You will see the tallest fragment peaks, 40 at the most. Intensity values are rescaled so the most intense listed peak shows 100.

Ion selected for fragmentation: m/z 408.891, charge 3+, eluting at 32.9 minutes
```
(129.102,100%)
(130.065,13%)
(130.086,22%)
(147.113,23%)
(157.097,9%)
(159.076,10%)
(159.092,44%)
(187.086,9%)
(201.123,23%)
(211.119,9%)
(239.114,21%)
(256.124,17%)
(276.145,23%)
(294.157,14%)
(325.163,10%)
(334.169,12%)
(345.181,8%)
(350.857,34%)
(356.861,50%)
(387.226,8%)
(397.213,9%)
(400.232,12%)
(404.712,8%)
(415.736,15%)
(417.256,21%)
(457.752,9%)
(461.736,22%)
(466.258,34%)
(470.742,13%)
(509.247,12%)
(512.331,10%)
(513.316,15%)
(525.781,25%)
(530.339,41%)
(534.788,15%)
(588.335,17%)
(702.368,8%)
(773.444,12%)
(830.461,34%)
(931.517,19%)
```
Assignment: GVHTGGWLRNK - 0.99
Monoisotopic mass: 1223.6523 Da
Bonds covered: 8 of 10
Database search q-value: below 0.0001
Source protein: Gastrula zinc finger protein xFG20-1-like isoform X2 (LOC113505463, A0A7E5WUL1)
Protein positions: 382-392
Fragment ions: [(129.102, "a2"), (356.861, "y9^3+"), (159.092, "imm. W"), (530.339, "y4"), (830.461, "y7"), (466.258, "y8^2+"), (525.781, "y9-H2O^2+"), (147.113, "y1"), (276.145, "b3-H2O"), (130.086, "y1-NH3"), (417.256, "y3"), (239.114, "int HT"), (931.517, "y8"), (513.316, "y4-NH3"), (534.788, "y9^2+"), (415.736, "y7^2+"), (294.157, "b3"), (400.232, "y3-NH3"), (509.247, "b6"), (773.444, "y6"), (159.076, "int TG"), (512.331, "y4-H2O"), (211.119, "int HT-CO"), (457.752, "y8-NH3^2+"), (157.097, "b2"), (404.712, "b8^2+"), (387.226, "y6^2+")]

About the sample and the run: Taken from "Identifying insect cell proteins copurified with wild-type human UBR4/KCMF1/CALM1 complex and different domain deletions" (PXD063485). The material is from Trichoplusia ni. The proteins were cleaved with trypsin. The mass spectrometer used was Orbitrap Exploris 480, with HCD as the fragmentation method.